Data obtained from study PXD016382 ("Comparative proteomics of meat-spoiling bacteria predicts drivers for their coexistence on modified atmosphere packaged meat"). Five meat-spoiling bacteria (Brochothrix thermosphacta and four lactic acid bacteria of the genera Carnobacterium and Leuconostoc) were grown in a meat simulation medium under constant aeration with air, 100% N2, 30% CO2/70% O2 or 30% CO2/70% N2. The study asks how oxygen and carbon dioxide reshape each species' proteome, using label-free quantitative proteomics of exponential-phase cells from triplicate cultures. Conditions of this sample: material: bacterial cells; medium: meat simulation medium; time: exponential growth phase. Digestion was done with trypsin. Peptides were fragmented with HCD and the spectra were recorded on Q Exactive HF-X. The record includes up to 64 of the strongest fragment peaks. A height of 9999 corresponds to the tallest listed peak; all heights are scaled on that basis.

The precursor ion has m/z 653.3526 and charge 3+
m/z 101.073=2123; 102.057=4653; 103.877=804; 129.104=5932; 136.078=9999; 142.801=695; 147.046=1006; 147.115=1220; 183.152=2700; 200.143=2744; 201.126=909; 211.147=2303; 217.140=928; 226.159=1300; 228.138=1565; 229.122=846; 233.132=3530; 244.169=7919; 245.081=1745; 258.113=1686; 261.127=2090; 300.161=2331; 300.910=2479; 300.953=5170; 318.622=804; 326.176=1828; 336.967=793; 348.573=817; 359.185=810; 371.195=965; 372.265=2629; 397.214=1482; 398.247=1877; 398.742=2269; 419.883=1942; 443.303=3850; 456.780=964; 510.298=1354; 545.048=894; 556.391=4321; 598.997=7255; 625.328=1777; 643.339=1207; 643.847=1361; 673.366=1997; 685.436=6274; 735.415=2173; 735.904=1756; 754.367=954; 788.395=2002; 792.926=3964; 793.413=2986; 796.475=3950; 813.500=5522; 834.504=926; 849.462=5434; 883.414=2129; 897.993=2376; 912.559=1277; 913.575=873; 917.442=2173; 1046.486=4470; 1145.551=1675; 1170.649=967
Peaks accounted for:
147.115 → y(1)+ +K
244.169 → y(2)+ +P
372.265 → y(3)+ +K
443.303 → y(4)+ +A
556.391 → y(5)+ +L
685.436 → y(6)+ +E
813.500 → y(7)+ +Q
912.559 → y(8)+ +V
456.780 → y(8)++
1170.649 → y(10)+ +EE
643.339 → y(11)++ +D
735.415 → y(13)++ +AI
792.926 → y(14)++ +D
849.462 → y(15)++ +L
897.993 → y(16)++ +P
598.997 → y(16)+++
261.127 → b(2)+ +YP
673.366 → b(6)+
788.395 → b(7)+ +D
917.442 → b(8)+ +E
1046.486 → b(9)+ +E
1145.551 → b(10)+ +V
129.104 → y(1)-H2O+
226.159 → y(2)-H2O+
796.475 → y(7)-NH3+
398.247 → y(7)-H2O++
398.742 → y(7)-NH3++
233.132 → a(2)+
183.152 → PL-CO internal
200.143 → AK internal
201.126 → LD-CO internal
211.147 → PL internal
228.138 → VQ internal
229.122 → LD internal
245.081 → DE internal
258.113 → QE internal
300.161 → LDA internal
326.176 → PLD internal
371.195 → QEL internal
397.214 → PLDA internal
510.298 → PLDAI internal
625.328 → PLDAID internal
101.073 → Q immonium
102.057 → E immonium
136.078 → Y immonium
Best match: YPLDAIDEEVQELAKPK (99%)
Elemental formula: C88H140N20O30 | Monoisotopic mass: 1957.0044 Da | Precursor mass error: +16.1 ppm | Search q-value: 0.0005 | Source protein: Probable DNA-directed RNA polymerase subunit delta (rpoE, A0A1D2LST6) | Taxon: Brochothrix thermosphacta | Specificity: one end was not made by the enzyme | Residues whose order the peaks leave open: A5-I6